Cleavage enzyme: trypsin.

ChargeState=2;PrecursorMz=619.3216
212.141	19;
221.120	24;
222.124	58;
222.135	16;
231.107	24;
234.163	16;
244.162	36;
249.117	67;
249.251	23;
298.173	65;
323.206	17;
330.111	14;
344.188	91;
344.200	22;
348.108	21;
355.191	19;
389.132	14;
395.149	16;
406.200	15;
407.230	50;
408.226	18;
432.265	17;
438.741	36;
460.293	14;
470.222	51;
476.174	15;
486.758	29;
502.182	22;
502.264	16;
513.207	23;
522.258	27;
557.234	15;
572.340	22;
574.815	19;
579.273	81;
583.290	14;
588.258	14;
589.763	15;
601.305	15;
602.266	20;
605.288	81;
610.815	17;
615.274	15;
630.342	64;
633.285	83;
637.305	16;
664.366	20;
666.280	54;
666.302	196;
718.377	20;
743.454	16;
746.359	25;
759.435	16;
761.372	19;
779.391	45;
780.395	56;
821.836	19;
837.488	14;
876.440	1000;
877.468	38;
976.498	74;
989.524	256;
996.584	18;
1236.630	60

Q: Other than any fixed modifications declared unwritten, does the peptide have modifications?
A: No, nothing to report.

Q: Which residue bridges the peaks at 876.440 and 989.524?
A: The peaks are 113.084 apart, matching leucine or isoleucine (L/I) with residue mass 113.084.

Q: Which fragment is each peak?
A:
- b2-H2O, 231.107
- y2, 244.162
- b2, 249.117
- int(PIS), 298.173
- b3-H2O, 344.200
- y3, 407.230
- int(PISGD), 470.222
- y9-NH3++, 486.758
- y4, 522.258
- b5, 572.340
- y5, 579.273
- p-NH3++, 610.815
- int(PISGDY), 633.285
- y6, 666.302
- y7-H2O, 761.372
- y7, 779.391
- y8, 876.440
- y9, 989.524

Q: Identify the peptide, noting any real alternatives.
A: FTLPISGDYPK
Estimated confidence: very high, 99%

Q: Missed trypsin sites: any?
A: The peptide contains none.